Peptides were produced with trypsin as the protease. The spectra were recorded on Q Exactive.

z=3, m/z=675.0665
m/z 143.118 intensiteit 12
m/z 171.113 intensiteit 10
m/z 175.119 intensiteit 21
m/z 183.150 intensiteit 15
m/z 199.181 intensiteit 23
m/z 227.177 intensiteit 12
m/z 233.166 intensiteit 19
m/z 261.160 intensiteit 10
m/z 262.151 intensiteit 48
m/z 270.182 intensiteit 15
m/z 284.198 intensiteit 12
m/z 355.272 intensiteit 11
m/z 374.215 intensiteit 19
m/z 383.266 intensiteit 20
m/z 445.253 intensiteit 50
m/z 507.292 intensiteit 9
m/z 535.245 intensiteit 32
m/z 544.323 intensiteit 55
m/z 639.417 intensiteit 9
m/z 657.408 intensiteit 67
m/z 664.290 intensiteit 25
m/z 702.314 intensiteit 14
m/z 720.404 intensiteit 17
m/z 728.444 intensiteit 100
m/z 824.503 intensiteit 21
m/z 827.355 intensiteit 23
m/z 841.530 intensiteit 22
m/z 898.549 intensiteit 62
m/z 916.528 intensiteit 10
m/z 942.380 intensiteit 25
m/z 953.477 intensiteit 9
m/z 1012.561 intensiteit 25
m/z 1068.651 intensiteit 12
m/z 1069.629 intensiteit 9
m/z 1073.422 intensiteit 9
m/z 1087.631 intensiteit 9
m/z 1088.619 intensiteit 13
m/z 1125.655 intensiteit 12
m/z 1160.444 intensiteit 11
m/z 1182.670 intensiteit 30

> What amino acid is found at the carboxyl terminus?
Arginine (R)

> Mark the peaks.
y1 175.119
y3 374.215
y4 445.253
y5 544.323
y6 657.408
y7 728.444
y8 841.530
y9 898.549
y11 1068.651
b7 639.417
b9 824.503
b11 1012.561
b12 1125.655
b13 1182.670
b20-NH3^2+ 916.528
int LG-CO 143.118
int LG 171.113
int LGV 270.182
int LGI 284.198
int LGVI 383.266

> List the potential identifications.
KLGVIGAGQMGLGIALVAAQR
Conf.: very high, 99%

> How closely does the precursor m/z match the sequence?
Compared with the calculated m/z (675.0663), the error amounts to +0.2 ppm.